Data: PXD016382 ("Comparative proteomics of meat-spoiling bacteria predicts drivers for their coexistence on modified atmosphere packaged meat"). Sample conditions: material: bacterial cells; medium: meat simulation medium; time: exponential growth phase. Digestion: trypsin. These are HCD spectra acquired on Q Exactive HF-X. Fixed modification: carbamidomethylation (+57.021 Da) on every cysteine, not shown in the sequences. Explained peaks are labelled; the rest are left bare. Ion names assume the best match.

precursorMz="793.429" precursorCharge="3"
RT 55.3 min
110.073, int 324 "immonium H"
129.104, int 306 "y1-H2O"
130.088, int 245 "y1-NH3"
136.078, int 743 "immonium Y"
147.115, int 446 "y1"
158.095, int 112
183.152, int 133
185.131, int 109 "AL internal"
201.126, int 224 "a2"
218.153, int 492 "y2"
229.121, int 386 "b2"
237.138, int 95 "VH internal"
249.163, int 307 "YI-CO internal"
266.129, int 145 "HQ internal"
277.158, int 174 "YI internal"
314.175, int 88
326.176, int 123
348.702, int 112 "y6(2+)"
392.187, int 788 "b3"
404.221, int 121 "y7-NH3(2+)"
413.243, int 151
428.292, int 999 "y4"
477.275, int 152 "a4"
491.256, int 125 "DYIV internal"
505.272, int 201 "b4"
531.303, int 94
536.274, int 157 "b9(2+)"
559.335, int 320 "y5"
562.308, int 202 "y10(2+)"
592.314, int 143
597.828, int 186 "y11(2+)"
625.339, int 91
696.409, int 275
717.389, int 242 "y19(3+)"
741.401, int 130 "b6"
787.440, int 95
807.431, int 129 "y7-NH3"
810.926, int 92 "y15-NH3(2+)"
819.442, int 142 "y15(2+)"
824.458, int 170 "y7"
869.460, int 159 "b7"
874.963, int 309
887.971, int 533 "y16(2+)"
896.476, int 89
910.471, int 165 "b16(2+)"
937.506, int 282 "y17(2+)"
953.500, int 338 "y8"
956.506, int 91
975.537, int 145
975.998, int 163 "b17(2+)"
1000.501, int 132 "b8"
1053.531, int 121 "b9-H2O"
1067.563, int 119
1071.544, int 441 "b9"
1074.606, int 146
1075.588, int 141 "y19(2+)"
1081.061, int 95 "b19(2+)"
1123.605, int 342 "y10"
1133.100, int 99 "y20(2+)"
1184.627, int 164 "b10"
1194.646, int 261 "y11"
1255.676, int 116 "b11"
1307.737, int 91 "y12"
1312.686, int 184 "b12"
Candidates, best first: {"IDYIVHQMALAGLEQHMPLAK": "99%"}
Modified residues: none
Elemental formula: C107H172N28O29S2
Calculated monoisotopic mass: 2377.2286 Da
Matched intensity: 85%
Cleavages seen: 19 of 20
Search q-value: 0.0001
Species: Carnobacterium divergens
Precursor neutral mass: 2377.265 Da
Order not shown by the fragments: P18-L19